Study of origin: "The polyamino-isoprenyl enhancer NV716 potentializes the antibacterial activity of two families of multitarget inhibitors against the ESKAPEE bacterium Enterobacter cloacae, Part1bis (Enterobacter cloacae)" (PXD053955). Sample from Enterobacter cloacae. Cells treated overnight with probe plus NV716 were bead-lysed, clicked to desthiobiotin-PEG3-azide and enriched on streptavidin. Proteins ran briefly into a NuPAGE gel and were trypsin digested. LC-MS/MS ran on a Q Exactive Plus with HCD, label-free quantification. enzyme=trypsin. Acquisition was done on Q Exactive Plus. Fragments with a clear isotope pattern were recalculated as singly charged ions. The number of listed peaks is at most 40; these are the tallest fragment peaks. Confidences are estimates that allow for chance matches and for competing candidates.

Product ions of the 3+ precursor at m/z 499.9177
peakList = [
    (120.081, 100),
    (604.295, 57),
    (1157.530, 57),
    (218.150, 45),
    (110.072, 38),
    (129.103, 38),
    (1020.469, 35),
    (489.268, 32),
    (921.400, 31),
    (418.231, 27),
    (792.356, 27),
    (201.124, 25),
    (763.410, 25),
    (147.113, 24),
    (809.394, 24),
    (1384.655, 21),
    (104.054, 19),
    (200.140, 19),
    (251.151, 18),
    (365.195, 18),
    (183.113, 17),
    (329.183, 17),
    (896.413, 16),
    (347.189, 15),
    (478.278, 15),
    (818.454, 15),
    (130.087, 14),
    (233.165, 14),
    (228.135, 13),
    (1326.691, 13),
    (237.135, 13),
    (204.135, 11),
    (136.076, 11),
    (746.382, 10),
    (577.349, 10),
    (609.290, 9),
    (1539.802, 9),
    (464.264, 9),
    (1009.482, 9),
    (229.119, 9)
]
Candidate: LNIHVEGMDAAEAK (prob. 0.99)
Modified residues: none | Elemental formula: C63H104N18O22S | Monoisotopic mass: 1496.7293 Da | Mass error: +1.3 ppm | Backbone bonds with an ion: 12 of 13 | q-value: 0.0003 | Precursor neutral mass: 1496.731 Da | Residues whose order the peaks leave open: A11-E12
Peak identities: 147.113 -> y1 +K, 218.150 -> y2 +A, 418.231 -> y4 +AE, 489.268 -> y5 +A, 604.295 -> y6 +D, 792.356 -> y8 +GM, 921.400 -> y9 +E, 1020.469 -> y10 +V, 1157.530 -> y11 +H, 1384.655 -> y13 +NI, 228.135 -> b2 +LN, 478.278 -> b4 +IH, 577.349 -> b5 +V, 763.410 -> b7 +EG, 1009.482 -> b9 +MD, 129.103 -> y1-H2O, 130.087 -> y1-NH3, 201.124 -> y2-NH3, 329.183 -> y3-H2O, 746.382 -> b7-NH3, 200.140 -> a2, 229.119 -> internal-VE, 237.135 -> internal-HV, 251.151 -> internal-IH, 365.195 -> internal-NIH, 464.264 -> internal-NIHV, 104.054 -> imm(M), 110.072 -> imm(H)